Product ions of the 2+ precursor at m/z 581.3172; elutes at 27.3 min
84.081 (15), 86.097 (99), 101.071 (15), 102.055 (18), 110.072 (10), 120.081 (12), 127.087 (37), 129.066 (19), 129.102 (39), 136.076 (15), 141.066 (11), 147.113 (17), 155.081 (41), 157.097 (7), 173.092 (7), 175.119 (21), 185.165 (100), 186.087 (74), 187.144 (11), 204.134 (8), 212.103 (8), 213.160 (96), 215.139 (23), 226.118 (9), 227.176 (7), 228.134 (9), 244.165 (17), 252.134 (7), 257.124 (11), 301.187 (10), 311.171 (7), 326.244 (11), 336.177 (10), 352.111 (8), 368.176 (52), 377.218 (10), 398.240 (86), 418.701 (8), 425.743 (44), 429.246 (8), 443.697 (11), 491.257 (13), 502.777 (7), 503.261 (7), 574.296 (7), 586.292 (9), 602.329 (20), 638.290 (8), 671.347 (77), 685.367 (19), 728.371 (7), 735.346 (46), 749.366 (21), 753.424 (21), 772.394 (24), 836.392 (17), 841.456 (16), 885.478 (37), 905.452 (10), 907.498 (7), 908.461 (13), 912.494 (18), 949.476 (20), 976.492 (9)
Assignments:
a2 185.17
imm. L/I 86.10
b2 213.16
y7-64 671.35
y7(2+) 368.18
y7 735.35
y9-64 885.48
y8-64 772.39
y1 175.12
y9 949.48
y8 836.39
y5 491.26
b3 326.24
y7-64(2+) 336.18
y6 638.29
y8(2+) 418.70
y6-64 574.30
Suggested sequence: VLLTPM[Oxidation]TAGSR - 99%
Molecular formula: C49H88N14O16S
Error: -2.1 ppm
Explained intensity: 44%
Precursor neutral mass: 1160.620 Da
Likely co-fragmented peptide: GQAGVM[Oxidation]GFPGPK/2 at m/z 581.29, with y1 147.11, b2 186.09, y2 244.17, b3 257.12, y3 301.19, y4 398.24, y6 602.33, y7 749.37, y9 905.45, y10 976.49

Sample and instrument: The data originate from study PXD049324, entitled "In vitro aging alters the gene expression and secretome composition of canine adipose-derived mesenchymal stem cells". The analysed material came from Canis lupus familiaris. The digestion used trypsin. MS instrument: Q Exactive Plus.